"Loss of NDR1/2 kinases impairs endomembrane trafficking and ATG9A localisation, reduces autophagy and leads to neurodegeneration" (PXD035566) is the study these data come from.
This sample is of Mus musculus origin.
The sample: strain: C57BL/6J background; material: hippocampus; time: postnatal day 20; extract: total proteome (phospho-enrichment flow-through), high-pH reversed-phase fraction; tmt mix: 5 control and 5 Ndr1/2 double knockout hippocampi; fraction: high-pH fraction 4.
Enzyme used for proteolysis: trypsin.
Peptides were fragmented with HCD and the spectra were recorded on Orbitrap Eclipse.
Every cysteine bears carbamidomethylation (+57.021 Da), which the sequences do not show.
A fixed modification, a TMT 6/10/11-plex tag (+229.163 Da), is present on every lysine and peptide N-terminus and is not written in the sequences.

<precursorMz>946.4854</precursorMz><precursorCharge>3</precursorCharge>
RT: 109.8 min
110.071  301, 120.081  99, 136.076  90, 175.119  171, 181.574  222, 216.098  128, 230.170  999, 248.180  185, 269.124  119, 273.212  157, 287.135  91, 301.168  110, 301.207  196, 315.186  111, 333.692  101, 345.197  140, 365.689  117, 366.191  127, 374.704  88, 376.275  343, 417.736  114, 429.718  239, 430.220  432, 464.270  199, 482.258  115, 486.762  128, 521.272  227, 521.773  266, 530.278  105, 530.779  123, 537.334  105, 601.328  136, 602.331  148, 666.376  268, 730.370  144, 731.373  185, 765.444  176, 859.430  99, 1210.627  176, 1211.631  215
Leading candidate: HGLEVSEM(ox)AVSELPGNPNAVWTVR [0.60]
What each peak is: 230.170: whole tag; 110.071: Imm-H; 666.376: b4; 1211.631: y11 iso1; 765.444: b5; 1210.627: y11; 175.119: y1; 269.124: internal PGN; 482.258: b7-18^2; 417.736: b6-18^2; 537.334: b3; 333.692: b4^2